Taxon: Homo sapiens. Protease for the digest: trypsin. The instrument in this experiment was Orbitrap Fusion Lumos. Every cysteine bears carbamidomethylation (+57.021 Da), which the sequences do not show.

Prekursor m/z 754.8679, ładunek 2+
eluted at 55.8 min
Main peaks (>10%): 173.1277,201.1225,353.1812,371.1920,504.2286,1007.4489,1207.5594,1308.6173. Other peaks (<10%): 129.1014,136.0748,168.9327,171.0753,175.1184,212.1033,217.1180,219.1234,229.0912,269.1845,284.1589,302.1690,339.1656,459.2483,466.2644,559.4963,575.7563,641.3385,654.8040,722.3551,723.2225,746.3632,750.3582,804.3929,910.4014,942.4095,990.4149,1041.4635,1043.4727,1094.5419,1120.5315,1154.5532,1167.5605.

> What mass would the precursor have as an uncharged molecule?
1507.721 Da, i.e. (m/z − 1.00728) × 2.

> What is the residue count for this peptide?
12 residues long.

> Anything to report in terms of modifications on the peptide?
Negative.

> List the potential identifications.
SLTSLPCYQHFR
ID confidence: near certain, 99%

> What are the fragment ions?
136.07 -> immonium Y | 173.13 -> a2 | 175.12 -> y1 | 201.12 -> b2 | 284.16 -> b3-18 | 302.17 -> b3 | 371.19 -> b4-18 | 459.25 -> y3 | 504.23 -> y7^2+ | 654.80 -> y10^2+ | 746.36 -> prec-17^2+ | 750.36 -> y5 | 910.40 -> y6 | 990.41 -> y7-17 | 1007.45 -> y7 | 1120.53 -> y8 | 1207.56 -> y9 | 1308.62 -> y10